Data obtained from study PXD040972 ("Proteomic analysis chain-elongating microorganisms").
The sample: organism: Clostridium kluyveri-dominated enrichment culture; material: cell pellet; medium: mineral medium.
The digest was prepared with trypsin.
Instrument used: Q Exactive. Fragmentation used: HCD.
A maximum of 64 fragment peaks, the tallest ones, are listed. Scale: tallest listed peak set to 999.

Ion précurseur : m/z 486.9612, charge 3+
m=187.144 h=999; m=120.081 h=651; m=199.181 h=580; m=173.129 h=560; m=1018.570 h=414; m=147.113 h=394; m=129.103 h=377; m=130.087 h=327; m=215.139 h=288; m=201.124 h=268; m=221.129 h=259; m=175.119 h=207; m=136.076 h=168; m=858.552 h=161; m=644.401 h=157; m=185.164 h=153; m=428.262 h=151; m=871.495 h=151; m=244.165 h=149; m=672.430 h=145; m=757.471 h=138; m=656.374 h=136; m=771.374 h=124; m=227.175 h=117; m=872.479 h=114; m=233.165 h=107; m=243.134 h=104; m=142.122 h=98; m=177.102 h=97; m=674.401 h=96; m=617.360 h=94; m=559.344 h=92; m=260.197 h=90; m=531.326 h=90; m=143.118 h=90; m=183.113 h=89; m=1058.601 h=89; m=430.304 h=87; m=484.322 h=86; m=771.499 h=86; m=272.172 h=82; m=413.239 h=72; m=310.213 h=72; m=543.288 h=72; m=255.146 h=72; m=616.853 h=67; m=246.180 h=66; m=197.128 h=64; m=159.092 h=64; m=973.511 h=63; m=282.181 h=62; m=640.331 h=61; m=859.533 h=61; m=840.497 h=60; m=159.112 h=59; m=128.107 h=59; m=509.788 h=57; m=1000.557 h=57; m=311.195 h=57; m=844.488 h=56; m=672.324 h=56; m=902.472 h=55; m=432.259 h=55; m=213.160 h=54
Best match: IITIFGTRPEAIK
Confidence: high
Alternatives: none close
Modifications: none
Elemental formula: C68H115N17O18
Theoretical neutral mass: 1457.8606 Da
Error: +0.8 ppm
Explained intensity: 34%
Measured neutral mass: 1457.862 Da
Stretches of unproven order: T3-I4, G6-A11
What each peak is:
y1 +K: 147.113
y2 +I: 260.197
y8: 871.495
y9 +F: 1018.570
y9²⁺: 509.788
y11²⁺ +TI: 616.853
b2 +II: 227.175
y1-H2O: 129.103
y1-NH3: 130.087
y9-H2O: 1000.557
b3-H2O: 310.213
a2: 199.181
imm(F): 120.081
y11²⁺ iso1: 617.360